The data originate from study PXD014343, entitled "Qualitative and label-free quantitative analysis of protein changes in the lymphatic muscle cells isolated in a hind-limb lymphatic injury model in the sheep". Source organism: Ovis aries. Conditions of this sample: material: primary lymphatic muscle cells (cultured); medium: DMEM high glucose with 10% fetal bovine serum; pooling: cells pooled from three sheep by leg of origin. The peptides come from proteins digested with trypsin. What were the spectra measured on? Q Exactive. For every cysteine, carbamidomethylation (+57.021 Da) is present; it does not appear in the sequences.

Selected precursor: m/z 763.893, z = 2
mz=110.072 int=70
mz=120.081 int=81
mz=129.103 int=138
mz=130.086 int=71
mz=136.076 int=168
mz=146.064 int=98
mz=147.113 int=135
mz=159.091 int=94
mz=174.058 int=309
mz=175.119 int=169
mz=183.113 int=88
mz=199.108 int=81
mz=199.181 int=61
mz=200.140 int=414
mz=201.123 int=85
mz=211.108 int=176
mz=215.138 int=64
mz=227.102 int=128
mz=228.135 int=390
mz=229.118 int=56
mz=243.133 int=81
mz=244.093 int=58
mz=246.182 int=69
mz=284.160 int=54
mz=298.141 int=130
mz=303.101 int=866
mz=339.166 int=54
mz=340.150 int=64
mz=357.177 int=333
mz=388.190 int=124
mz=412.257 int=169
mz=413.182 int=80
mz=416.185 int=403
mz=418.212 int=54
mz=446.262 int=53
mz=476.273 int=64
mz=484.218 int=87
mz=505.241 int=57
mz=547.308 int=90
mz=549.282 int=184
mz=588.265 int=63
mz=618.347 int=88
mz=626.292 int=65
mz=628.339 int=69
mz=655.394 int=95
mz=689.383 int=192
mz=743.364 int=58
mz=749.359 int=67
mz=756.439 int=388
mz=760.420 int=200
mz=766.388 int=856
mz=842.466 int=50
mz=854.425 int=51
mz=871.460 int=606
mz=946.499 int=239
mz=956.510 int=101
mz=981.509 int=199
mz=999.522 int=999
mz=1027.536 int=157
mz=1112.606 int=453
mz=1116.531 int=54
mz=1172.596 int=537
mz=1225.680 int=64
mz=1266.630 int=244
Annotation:
- 147.113: y1
- 446.262: y4
- 956.510: y9
- 1027.536: y10
- 129.103: y1-H2O
- 130.086: y1-NH3
Peptide matches: {"GDLDVAGPNLEGELK": "90%"}
Chemical formula: C65H107N17O25 | Matched intensity: 6% | Bonds covered: 4 of 14 | Observed mass: 1525.771 Da